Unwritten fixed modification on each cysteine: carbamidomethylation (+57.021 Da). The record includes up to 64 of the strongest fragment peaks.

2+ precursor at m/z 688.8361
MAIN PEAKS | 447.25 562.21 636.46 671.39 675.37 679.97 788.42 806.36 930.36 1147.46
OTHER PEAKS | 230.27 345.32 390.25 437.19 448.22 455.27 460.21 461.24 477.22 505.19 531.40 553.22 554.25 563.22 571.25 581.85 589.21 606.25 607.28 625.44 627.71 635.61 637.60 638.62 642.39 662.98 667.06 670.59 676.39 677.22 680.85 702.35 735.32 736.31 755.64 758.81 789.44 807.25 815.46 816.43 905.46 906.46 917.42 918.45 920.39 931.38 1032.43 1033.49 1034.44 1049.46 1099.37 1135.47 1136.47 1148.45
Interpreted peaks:
ion	m/z
y4	505.19
y5 +T	606.25
y6 +E	735.32
y7 +A	806.36
y8 +V	905.46
y10 +TE	1135.47
b5	571.25
b6 +A	642.39
y5-NH3	589.21
b4-NH3	455.27
b5-H2O	553.22
b5-NH3	554.25
p-H2O^2	679.97
y6 iso1	736.31
y7 iso1	807.25
y10 iso1	1136.47
Peptide candidates:
1. QLTEVAETSENR | 0.99
PTMs: none
Elemental formula: C55H93N17O24
Monoisotopic mass: 1375.6579 Da
Precursor error: -0.2 ppm
Matched intensity: 41%
Bond coverage: 6 of 11
Order not fixed by the main ion series: Q1-L2, T3-E4, S9-R12

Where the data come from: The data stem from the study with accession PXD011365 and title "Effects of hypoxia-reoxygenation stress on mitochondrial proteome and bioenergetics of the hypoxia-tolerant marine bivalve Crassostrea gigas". This one is from Magallana gigas. Recorded for this sample: material: gill mitochondria; extract: phosphoprotein-enriched mitochondrial proteins. The protease used was trypsin. MS2 resolution: low (0.5 m/z tolerance).